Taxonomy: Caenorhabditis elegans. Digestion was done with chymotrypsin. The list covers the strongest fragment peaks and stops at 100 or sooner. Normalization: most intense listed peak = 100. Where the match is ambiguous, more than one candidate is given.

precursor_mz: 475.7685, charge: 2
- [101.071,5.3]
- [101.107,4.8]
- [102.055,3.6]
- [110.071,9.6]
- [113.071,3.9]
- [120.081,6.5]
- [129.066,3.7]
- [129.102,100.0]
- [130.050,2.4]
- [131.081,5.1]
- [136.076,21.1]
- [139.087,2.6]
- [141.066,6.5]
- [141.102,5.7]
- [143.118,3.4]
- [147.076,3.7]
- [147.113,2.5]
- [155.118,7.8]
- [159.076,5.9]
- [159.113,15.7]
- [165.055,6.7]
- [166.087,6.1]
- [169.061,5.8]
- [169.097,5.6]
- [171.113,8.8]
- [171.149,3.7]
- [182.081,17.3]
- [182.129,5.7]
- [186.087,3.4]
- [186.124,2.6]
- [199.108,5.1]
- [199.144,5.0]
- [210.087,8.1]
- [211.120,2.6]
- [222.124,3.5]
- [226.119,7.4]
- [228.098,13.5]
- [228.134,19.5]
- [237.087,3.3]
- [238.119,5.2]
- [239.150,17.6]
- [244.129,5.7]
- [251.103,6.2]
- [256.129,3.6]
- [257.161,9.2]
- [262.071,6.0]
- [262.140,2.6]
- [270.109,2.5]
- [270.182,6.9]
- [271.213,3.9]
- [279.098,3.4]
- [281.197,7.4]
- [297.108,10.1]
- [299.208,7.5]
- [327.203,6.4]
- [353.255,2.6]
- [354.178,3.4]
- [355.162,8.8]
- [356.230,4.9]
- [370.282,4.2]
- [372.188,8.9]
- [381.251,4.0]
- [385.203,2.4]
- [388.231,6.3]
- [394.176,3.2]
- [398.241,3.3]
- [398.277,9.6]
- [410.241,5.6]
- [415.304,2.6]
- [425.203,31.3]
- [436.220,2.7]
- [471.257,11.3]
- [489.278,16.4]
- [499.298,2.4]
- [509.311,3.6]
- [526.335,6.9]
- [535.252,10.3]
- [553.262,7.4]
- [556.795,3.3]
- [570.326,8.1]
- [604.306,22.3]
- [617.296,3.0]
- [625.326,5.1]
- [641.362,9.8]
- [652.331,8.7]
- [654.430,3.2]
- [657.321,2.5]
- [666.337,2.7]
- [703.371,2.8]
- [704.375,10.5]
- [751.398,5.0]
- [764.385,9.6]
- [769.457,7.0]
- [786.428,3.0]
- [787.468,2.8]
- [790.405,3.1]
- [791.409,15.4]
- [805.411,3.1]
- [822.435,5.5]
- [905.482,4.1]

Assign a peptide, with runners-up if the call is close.
KAVVQKDY - 99%

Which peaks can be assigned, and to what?
425.203 y(3), 136.076 Y immonium, 182.081 y(1), 471.257 VQKD internal, 535.252 y(4)-H2O, 297.108 y(2), 398.277 b(4), 372.188 QKD internal, 652.331 y(5), 299.208 b(3), 553.262 y(4), 281.197 b(3)-H2O, 769.457 b(7), 270.182 AVV internal, 526.335 b(5), 327.203 VVQ internal, 182.129 b(2)-H2O, 822.435 y(7), 101.071 Q immonium, 751.398 y(6), 356.230 VQK internal, 101.107 a(1), 370.282 a(4), 381.251 b(4)-NH3, 271.213 a(3), 509.311 b(5)-NH3, 279.098 y(2)-H2O, 398.241 AVVQ internal, 654.430 b(6), 805.411 y(7)-NH3

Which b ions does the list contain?
b3, b4, b5, b6 and b7.

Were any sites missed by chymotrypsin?
No missed cleavages.

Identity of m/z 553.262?
m/z 553.262, ion y(4), the last 4 residues (QKDY), charge 1+.